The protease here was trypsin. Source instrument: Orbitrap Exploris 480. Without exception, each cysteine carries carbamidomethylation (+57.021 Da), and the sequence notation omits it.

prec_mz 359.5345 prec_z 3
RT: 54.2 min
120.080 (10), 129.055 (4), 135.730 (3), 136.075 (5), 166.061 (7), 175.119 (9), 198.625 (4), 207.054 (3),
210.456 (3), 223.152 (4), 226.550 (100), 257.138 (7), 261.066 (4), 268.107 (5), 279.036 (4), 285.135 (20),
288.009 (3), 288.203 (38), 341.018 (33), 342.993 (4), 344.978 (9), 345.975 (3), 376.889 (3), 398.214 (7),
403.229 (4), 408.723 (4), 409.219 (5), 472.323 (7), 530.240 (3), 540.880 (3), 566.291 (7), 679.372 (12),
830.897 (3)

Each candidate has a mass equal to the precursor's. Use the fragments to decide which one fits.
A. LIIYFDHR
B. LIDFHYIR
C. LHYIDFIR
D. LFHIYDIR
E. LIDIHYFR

D; LFHIYDIR. b and y ions that find a matching peak: 1 for A, 2 for B, 2 for C, 7 for D and 1 for E.

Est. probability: 99%
Interpreted peaks: 120.080 imm(F), 136.075 imm(Y), 175.119 y1+, 288.203 y2+, 398.214 b3+, 403.229 y3+, 408.723 y6++, 566.291 y4+, 679.372 y5+